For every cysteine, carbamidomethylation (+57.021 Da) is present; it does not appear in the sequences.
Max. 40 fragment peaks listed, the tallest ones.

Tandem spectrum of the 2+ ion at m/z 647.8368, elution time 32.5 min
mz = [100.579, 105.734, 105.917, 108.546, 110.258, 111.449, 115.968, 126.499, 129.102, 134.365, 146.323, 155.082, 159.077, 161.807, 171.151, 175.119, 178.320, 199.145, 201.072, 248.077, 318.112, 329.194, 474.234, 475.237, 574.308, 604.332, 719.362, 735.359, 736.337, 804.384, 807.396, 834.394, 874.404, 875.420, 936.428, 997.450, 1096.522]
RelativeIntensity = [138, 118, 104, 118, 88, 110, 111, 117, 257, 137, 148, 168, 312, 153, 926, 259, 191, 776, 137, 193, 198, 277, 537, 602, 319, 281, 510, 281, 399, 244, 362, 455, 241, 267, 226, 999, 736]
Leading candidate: VVVYDN(+0.98)DKVDK (fairly high, 95%)
Molecular formula: C57H91N13O21
Calculated monoisotopic mass: 1293.6452 Da
Error: +10.7 ppm
Cleavages seen: 5 of 10
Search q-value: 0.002
Order not shown by the fragments: D7-K11
Marked peaks: 997.450 [y8+]; 171.151 [a2+]; 199.145 [b2+]; 1096.522 [y9+]; 719.362 [y6+]; 834.394 [y7+]; 604.332 [y5+]; 129.102 [y1-H2O+]

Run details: Proteins were proteolysed with trypsin. Peptides were fragmented with HCD and the spectra were recorded on Orbitrap Fusion Lumos.